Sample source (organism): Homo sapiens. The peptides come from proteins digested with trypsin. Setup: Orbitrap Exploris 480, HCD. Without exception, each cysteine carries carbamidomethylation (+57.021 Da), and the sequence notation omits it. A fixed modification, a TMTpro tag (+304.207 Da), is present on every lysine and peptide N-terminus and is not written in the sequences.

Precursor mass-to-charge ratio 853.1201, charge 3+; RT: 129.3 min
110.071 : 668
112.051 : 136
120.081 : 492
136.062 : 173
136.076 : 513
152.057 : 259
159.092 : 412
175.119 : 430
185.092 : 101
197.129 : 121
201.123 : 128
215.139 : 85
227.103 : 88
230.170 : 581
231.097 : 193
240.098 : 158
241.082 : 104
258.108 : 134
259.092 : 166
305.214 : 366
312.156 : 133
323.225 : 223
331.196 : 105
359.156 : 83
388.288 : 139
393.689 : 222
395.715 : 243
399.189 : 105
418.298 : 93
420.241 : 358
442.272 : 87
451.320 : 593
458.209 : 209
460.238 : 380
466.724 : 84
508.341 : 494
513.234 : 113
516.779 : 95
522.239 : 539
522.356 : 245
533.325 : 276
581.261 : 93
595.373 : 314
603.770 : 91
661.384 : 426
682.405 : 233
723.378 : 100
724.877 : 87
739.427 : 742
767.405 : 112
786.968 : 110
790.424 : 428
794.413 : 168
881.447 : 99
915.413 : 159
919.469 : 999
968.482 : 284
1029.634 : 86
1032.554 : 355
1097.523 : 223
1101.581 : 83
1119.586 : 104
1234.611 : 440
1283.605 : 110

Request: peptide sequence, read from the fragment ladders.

With a charge of 3+, the precursor at m/z 853.1201 amounts to 2556.338 Da as a neutral molecule.

y series read C-terminus first; origin at water plus a proton (19.018):
y1 451.320: +432.302 = K(+304.21)
y2 508.341: +57.021 = G
y3 595.373: +87.032 = S
y4 682.405: +87.032 = S
y5 739.427: +57.022 = G
From the end of the y ladder to the whole peptide (MH+): 1817.92 = a stretch of undetermined residues

Starting from a proton (1.007), the b series reads from the N-terminus:
b1 420.241: +419.234 = perhaps D, after taking off the terminal +304.21
b2 533.325: +113.084 = L/I
b3 661.384: +128.059 = Q
b4 790.424: +129.040 = E
b5 919.469: +129.045 = E
b6 1032.554: +113.085 = L/I
b7 1119.586: +87.032 = S
b8 1234.611: +115.025 = D

Given the precursor mass, the b ion at 1234.611 and the y ion at 739.427 break bonds that are 584.32 apart: a stretch of undetermined residues

From these steps alone: <gap 419.234>LQEELSD<gap 584.32>GSSGK. L = Leu or Ile.

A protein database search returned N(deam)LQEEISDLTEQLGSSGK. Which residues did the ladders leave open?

(tmtpro)-N(deam) weighs 419.234, for the gap of 419.234.
LTEQL weighs 584.317, for the gap of 584.32.
Its calculated mass is 2556.342 Da, and the precursor gives 2556.338.

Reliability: very high
Marked peaks:
| m/z | ion |
|---|---|
| 305.214 | cleaved tag |
| 359.156 | int TEQ |
| 420.241 | b_1 |
| 451.320 | y_1 |
| 508.341 | y_2 |
| 533.325 | b_2 |
| 595.373 | y_3 |
| 661.384 | b_3 |
| 682.405 | y_4 |
| 739.427 | y_5 |
| 790.424 | b_4 |
| 919.469 | b_5 |
| 1032.554 | b_6 |
| 1101.581 | b_7-H2O |
| 1119.586 | b_7 |
| 1234.611 | b_8 |